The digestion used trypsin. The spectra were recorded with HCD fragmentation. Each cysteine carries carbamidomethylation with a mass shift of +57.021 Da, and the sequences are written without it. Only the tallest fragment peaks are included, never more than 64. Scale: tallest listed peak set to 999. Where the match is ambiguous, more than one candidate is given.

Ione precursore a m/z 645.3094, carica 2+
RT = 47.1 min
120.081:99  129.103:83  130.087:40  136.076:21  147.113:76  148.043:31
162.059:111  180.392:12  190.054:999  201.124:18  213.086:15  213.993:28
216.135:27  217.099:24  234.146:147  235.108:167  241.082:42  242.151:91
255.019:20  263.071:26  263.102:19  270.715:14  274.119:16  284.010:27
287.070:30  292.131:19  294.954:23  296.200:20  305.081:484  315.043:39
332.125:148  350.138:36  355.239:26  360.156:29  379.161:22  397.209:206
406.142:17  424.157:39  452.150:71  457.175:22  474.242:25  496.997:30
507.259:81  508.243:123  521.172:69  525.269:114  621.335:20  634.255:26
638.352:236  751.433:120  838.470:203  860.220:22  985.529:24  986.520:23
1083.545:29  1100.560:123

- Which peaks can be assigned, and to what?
  147.113  y1
234.146  y2
397.209  y3
525.269  y4
638.352  y5
751.433  y6
838.470  y7
985.529  y8
1100.560  y9
190.054  b1
305.081  b2
452.150  b3
129.103  y1-H2O
130.087  y1-NH3
216.135  y2-H2O
507.259  y4-H2O
508.243  y4-NH3
1083.545  y9-NH3
241.082  b2-CH4SO
287.070  b2-H2O
521.172  b4-H2O
634.255  b5-H2O
162.059  a1
424.157  a3
201.124  int. SI
217.099  int. FS-H2O
235.108  int. FS
242.151  int. IQ
263.102  int. DF
292.131  int. QY
332.125  int. DFS-H2O
350.138  int. DFS
379.161  int. QYS
120.081  imm. F
136.076  imm. Y

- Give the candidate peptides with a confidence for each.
  [Acetyl]-M[Oxidation]DFSIIQYSK
How sure: high

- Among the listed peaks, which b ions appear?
  b1, b2 and b3.

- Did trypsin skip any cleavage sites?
  Count: 0.

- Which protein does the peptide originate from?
  Ciliary-associated calcium-binding coiled-coil protein 1 (CABCOCO1, Q8IVU9), residues 1 to 10.

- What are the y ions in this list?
  y1, y2, y3, y4, y5, y6, y7, y8 and y9.